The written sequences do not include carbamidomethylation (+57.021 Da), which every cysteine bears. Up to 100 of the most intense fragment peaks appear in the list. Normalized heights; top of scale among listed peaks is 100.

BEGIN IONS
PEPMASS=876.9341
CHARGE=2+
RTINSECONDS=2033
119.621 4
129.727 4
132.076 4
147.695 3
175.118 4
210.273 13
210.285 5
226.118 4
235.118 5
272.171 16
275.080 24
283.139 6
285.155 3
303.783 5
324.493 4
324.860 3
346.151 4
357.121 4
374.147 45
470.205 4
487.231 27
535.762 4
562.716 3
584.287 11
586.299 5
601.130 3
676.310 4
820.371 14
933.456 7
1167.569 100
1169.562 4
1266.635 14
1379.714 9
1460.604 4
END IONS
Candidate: NCVIVPHIGSAEEATR
Confidence: high
Formula: C73H121N23O25S
Precursor mass error: -5.0 ppm
Bond coverage: 8 of 15
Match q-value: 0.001
Observed mass: 1751.854 Da
Order taken from the database: N1-C2, G9-T15
Annotation: 175.118 = y1; 820.371 = y8; 933.456 = y9; 535.762 = y10 2+; 1167.569 = y11; 584.287 = y11 2+; 1266.635 = y12; 1379.714 = y13; 275.080 = b2; 374.147 = b3; 487.231 = b4; 586.299 = b5; 357.121 = b3-NH3; 470.205 = b4-NH3; 346.151 = a3; 235.118 = internal PH

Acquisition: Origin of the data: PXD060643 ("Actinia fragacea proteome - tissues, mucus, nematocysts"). Derived from Actinia fragacea. The proteins were cleaved with trypsin. The spectra come from Q Exactive HF, and fragmentation was by HCD.